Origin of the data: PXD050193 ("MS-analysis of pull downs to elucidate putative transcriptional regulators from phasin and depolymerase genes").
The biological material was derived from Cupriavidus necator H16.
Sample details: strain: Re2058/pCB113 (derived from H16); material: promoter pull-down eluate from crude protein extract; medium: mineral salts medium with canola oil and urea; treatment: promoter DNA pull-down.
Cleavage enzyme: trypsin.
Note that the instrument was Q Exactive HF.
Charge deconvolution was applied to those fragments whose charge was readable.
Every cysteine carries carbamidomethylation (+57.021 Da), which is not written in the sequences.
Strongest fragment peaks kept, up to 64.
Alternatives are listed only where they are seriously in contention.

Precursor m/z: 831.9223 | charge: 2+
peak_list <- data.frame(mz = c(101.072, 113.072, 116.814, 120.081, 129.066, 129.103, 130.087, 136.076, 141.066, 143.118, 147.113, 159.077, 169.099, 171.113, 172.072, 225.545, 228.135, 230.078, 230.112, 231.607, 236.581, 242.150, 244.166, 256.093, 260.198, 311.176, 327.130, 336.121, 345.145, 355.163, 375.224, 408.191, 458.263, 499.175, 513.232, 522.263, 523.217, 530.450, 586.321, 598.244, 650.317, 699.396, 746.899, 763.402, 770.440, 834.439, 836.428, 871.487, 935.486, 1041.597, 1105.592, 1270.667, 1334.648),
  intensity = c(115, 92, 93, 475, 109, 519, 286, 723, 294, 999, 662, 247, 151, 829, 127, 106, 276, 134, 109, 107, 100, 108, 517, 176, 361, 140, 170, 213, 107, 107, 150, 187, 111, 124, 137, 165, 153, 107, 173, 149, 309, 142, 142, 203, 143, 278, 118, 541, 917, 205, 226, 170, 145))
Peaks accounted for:
m/z 101.07: immonium Q
m/z 129.07: int(AG)
m/z 129.10: y1-H2O
m/z 130.09: y1-NH3
m/z 141.07: int(GT-H2O)
m/z 143.12: a2
m/z 147.11: y1
m/z 159.08: int(GT)
m/z 171.11: b2
m/z 172.07: int(NG)
m/z 228.14: b3
m/z 230.08: int(DN)
m/z 230.11: int(AGT)
m/z 242.15: int(LQ)
m/z 260.20: y2
m/z 375.22: y3
m/z 458.26: y4-CH4SO
m/z 522.26: y4
m/z 586.32: y5-CH4SO
m/z 598.24: b7-NH3
m/z 650.32: y5
m/z 763.40: y6
m/z 770.44: y7-CH4SO
m/z 834.44: y7
m/z 871.49: y8-CH4SO
m/z 935.49: y8
m/z 1041.60: y10-CH4SO
m/z 1105.59: y10
m/z 1270.67: y12-CH4SO
m/z 1334.65: y12
Best match: VAGTDNGITALQM[Oxidation]DIK (confidence 0.99)
Modified residues: oxidation on M13
Elemental formula: C69H119N19O26S
Error: +0.4 ppm
Explained intensity: 67%
Bonds covered: 12 of 15
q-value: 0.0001
Residues whose order the peaks leave open: V1-A2, D5-N6, G7-I8